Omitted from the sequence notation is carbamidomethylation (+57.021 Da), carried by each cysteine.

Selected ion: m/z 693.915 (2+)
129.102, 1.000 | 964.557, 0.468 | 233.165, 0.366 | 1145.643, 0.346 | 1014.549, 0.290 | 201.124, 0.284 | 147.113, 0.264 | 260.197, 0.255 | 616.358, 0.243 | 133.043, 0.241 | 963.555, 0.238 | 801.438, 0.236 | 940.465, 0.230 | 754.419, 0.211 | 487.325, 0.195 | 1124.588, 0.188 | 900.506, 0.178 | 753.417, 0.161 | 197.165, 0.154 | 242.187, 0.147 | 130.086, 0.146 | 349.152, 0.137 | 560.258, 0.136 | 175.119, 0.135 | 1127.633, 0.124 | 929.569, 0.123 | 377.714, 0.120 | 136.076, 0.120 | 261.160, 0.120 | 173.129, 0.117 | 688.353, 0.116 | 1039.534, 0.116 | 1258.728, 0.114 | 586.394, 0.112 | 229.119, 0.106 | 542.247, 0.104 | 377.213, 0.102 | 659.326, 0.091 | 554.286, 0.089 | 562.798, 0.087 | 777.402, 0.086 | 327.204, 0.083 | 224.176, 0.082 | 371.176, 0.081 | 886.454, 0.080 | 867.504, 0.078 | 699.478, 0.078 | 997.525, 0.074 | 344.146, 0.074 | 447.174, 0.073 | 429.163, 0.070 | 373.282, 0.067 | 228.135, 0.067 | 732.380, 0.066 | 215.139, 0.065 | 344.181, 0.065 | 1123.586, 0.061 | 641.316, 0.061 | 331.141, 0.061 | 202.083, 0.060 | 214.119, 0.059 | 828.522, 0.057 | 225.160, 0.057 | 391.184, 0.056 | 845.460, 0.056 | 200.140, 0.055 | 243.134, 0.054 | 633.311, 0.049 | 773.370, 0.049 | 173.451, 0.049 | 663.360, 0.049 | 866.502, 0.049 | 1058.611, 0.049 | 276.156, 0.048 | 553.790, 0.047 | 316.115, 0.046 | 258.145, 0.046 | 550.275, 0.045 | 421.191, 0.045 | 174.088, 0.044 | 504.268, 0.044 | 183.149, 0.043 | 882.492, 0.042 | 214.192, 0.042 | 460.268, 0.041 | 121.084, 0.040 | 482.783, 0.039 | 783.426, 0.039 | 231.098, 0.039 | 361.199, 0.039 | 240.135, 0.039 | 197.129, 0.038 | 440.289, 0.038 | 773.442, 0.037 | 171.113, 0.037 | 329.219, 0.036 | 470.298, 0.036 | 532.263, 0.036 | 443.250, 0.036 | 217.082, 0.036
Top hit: KLSETELVNILK 99%
Modifications: none
Formula: C62H111N15O20
Theoretical neutral mass: 1385.8130 Da
Cleavages seen: 11 of 11
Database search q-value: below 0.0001
Organism: Fusobacterium nucleatum
Observed mass: 1385.815 Da
Interpreted peaks:
129.102	y1-H2O
130.086	y1-NH3
147.113	y1
214.192	a2
224.176	b2-H2O
225.160	b2-NH3
242.187	b2
260.197	y2
327.204	int. LVN
329.219	b3
344.181	int. TEL
373.282	y3
440.289	int. LVNI
443.250	int. TELV
447.174	int. SETE
470.298	y4-NH3
487.325	y4
586.394	y5
688.353	b6
699.478	y6
773.442	a7
783.426	b7-H2O
801.438	b7
828.522	y7
882.492	b8-H2O
900.506	b8
929.569	y8
997.525	b9-NH3
1014.549	b9
1058.611	y9
1127.633	b10
1145.643	y10
1258.728	y11
Probably co-isolated: FICPLHGVVWR [z=2] - y1 175.119, b2 261.160, y2 361.199, b3 421.191, y3 460.268, y5 616.358, y6 753.417, y7 866.502, y8 963.555, y9 1123.586

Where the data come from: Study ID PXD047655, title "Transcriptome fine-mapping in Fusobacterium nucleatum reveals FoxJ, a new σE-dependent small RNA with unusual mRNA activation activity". Organism of origin: Fusobacterium nucleatum subsp. nucleatum ATCC 23726. Recorded for this sample: strain: ATCC 23726; material: cells; genome: NZ_CP028109.1. Protein digestion was performed with trypsin. Acquired on Orbitrap Fusion with HCD.